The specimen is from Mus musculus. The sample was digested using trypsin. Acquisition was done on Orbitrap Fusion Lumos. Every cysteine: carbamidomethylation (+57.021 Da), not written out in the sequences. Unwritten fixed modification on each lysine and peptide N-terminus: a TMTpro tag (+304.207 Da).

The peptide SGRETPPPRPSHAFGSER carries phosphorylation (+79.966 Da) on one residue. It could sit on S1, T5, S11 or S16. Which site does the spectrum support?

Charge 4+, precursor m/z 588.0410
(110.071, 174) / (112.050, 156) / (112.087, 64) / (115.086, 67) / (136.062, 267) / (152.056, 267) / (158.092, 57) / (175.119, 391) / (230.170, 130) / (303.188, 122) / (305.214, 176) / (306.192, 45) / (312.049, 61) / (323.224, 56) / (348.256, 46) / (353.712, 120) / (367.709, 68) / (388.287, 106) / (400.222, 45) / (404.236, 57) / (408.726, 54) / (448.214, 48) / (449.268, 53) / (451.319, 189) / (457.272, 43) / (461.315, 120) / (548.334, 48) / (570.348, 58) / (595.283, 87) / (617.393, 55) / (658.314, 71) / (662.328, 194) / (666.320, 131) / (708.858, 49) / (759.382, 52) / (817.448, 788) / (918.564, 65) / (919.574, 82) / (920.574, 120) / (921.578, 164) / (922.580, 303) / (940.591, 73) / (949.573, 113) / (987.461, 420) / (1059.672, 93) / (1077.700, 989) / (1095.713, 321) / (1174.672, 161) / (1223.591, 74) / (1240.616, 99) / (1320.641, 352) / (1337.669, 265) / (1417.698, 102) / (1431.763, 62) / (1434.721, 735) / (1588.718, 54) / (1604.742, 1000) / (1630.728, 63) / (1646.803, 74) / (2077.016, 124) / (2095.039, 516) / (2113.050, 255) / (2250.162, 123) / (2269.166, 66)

Evidence: b3++ at 303.188, b4++ at 367.709 and b2 at 449.268. Fits T5. Does not fit S1. y9 at 987.461, y12 at 1337.669 and y13 at 1434.721 can be matched with the modification on T5, but not with it on S11. Looking at y9 at 987.461, y12 at 1337.669 and y13 at 1434.721, the match is with T5, not with S16. The modification is placed on T5, which gives SGRET(+79.97)PPPRPSHAFGSER.

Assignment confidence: almost certain, 99%
Peaks accounted for: 817.448 (b5-H3PO4), 1434.721 (y13), 987.461 (y9), 175.119 (y1), 1320.641 (y12-NH3), 1337.669 (y12), 305.214 (tag ion), 110.071 (imm. H), 666.320 (y6), 303.188 (b3++), 1417.698 (y13-NH3), 1240.616 (y11), 595.283 (y5), 1223.591 (y11-NH3), 1646.803 (y15-H3PO4), 367.709 (b4++), 112.087 (imm. R-NH3), 158.092 (y1-NH3), 449.268 (b2), 759.382 (y14-H3PO4++), 708.858 (y13-H2O++), 448.214 (y4)